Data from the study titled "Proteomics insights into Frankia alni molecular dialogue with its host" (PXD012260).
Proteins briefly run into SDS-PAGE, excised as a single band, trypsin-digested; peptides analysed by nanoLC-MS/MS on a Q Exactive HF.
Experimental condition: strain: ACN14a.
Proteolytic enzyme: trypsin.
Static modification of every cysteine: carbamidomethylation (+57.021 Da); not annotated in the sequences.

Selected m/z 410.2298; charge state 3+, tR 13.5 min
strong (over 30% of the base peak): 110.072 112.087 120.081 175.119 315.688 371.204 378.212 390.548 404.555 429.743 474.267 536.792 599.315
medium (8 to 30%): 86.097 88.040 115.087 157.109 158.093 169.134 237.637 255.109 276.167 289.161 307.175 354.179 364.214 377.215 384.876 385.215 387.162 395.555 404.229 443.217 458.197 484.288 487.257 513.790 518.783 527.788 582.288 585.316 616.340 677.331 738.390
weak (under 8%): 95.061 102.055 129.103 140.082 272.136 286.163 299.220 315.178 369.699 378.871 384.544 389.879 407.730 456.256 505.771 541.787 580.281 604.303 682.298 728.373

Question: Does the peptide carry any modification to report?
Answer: The answer is no.

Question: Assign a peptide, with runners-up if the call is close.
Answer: RVDLDRPTTR
Posterior probability: 99%
Other possibilities: n/a

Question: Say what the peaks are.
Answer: y1+ = 175.119, y2+ = 276.167, y3+ = 377.215, y4+ = 474.267, y4++ = 237.637, y5++ = 315.688, y7++ = 429.743, y8++ = 487.257, y9++ = 536.792, b3+ = 371.204, b4+ = 484.288, b5+ = 599.315, b6++ = 378.212, b9++ = 527.788, y1-H2O+ = 157.109, y1-NH3+ = 158.093, y4-H2O+ = 456.256, y5-NH3++ = 307.175, y6-NH3+ = 728.373, b2-NH3++ = 120.081, b3-NH3+ = 354.179, b5-NH3+ = 582.288, b6-NH3+ = 738.390, b6-NH3++ = 369.699, b9-H2O++ = 518.783, precursor-H2O+++ = 404.229, precursor-NH3+++ = 404.555, internal DR = 272.136, internal VDLD = 443.217, L/I immonium = 86.097, D immonium = 88.040, R-NH3 immonium = 112.087

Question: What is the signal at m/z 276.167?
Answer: m/z 276.167: y2+, the last 2 residues (TR), charge 1+.